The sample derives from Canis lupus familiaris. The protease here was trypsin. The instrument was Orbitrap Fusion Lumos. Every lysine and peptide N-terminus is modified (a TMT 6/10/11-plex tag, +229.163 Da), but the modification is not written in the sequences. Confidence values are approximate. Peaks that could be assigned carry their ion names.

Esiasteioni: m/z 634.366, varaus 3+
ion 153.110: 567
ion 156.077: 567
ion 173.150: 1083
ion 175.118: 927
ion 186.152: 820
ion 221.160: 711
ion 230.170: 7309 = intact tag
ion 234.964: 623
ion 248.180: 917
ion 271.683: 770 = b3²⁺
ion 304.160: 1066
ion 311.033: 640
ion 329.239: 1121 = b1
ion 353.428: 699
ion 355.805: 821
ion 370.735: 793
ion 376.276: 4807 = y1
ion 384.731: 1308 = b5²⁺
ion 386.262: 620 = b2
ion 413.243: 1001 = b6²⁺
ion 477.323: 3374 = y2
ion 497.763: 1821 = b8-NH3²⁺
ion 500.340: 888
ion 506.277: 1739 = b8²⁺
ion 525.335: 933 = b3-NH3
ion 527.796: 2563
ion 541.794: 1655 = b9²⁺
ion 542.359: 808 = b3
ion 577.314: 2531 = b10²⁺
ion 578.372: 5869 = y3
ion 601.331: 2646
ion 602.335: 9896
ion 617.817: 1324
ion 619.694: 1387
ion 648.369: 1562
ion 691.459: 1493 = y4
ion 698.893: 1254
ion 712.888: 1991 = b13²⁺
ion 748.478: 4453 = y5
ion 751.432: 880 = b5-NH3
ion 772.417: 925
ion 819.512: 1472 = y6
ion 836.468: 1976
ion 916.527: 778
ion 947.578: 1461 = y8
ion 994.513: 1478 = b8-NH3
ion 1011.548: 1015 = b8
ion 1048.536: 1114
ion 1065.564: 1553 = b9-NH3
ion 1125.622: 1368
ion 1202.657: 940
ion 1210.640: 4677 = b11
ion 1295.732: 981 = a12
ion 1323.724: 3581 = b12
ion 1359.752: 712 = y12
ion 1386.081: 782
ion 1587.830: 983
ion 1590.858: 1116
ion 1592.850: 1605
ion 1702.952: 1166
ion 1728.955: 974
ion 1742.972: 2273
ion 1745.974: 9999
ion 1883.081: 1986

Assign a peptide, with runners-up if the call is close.
1. VGRPEGEGAAGLTTK (prob. 99%)

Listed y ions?
y1, y2, y3, y4, y5, y6, y8 and y12.

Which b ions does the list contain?
b1, b2, b3, b5, b6, b8, b9, b10, b11, b12 and b13.

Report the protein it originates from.
Hook microtubule tethering protein 2 (HOOK2, A0A8I3P1P1), residues 222 to 236.